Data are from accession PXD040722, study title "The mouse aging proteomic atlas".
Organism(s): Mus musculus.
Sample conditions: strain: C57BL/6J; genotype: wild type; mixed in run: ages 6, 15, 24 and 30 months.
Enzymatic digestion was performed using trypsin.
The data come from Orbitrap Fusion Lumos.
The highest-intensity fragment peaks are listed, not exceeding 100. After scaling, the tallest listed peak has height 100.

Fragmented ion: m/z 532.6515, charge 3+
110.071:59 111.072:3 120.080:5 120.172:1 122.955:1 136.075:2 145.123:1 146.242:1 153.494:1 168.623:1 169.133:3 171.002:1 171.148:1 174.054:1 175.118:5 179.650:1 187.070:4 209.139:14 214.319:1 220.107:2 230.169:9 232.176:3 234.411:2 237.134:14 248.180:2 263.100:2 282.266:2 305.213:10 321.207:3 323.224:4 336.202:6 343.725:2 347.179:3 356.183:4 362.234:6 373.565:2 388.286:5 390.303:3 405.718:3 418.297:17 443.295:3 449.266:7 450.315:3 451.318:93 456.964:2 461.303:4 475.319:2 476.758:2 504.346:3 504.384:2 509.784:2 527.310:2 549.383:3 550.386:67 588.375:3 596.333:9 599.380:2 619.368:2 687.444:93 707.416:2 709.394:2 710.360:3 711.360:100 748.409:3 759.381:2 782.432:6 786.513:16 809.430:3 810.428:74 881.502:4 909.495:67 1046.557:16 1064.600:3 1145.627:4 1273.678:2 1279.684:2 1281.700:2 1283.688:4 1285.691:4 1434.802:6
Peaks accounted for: imm H = 110.071; imm F = 120.080; VH-CO internal = 209.139; VH internal = 237.134; FD internal = 263.100; tag ion = 305.213; VVH internal = 336.202; b1 = 362.234; y5^2 = 443.295; b2 = 449.266; y1 = 451.318; y2 = 550.386; b3 = 596.333; y3 = 687.444; b4 = 711.360; a5 = 782.432; y4 = 786.513; b5 = 810.428; a6 = 881.502; b6 = 909.495; b7 = 1046.557; b8 = 1145.627
Proposed peptide: [TMTpro]-GSFDVVHVK[TMTpro] (confidence 0.99)
Modifications: a TMTpro tag on the N-terminus and a TMTpro tag on K9 | Formula: C61[13C]14H120N14[15N]4O19 | Error: -0.1 ppm | Share of listed intensity explained: 80% | Bond coverage: 8 of 8 | Cleavage: one end was not made by the enzyme | Residues the ladder does not order: none